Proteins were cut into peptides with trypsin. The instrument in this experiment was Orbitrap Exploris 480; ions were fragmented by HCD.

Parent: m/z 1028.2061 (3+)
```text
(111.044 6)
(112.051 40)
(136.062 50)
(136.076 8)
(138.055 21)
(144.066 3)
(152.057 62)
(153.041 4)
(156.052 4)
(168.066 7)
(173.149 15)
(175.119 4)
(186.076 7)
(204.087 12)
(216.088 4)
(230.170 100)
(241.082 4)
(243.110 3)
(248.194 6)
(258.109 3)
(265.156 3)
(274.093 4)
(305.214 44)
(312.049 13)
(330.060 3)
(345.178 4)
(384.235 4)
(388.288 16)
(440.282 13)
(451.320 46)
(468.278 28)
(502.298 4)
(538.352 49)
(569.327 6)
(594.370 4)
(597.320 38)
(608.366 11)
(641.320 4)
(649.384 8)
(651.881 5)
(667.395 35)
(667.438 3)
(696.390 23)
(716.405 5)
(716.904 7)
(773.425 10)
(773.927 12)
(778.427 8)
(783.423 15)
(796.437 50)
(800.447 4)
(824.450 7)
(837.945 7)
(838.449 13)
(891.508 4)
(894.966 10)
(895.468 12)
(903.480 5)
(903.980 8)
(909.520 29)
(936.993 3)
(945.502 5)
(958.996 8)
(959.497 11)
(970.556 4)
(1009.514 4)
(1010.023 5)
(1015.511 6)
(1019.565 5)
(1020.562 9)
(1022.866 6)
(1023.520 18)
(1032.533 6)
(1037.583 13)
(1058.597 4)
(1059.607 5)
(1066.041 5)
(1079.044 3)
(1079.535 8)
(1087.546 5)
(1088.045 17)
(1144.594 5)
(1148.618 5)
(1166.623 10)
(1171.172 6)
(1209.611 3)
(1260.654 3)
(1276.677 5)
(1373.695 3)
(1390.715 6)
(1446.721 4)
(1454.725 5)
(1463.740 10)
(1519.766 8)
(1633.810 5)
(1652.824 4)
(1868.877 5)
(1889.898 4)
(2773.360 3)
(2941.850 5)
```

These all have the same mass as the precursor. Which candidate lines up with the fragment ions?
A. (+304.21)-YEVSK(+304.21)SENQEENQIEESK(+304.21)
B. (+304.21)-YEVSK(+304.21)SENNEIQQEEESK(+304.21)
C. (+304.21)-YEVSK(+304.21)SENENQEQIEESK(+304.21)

Answer: C, (+304.21)-YEVSK(+304.21)SENENQEQIEESK(+304.21). Number of matched b and y ions: 16 for A, 13 for B and 20 for C.

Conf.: 99%
Labelled peaks: y1 = 451.32, y2 = 538.35, y3 = 667.40, y4 = 796.44, y5 = 909.52, y6 = 1037.58, y7 = 1166.62, b1 = 468.28, b2 = 597.32, b3 = 696.39, b4 = 783.42, b5(2+) = 608.37, b6(2+) = 651.88, b7(2+) = 716.41, b8(2+) = 773.43, b9(2+) = 837.95, b10(2+) = 894.97, b11(2+) = 959.00, b12(2+) = 1023.52, b13(2+) = 1087.55, y3-H2O = 649.38, y4-H2O = 778.43, y5-H2O = 891.51, y6-H2O = 1019.57, y6-NH3 = 1020.56, y7-H2O = 1148.62, y8-H2O = 1276.68, y9-H2O = 1390.72, y10-H2O = 1519.77, y11-H2O = 1633.81, b13-NH3(2+) = 1079.04, a1 = 440.28, a2 = 569.33, int. NQ = 243.11, int. QE = 258.11, imm(Y) = 136.08, whole tag = 305.21, b7(2+) iso1 = 716.90, b8(2+) iso1 = 773.93, b9(2+) iso1 = 838.45, b10(2+) iso1 = 895.47, b11(2+) iso1 = 959.50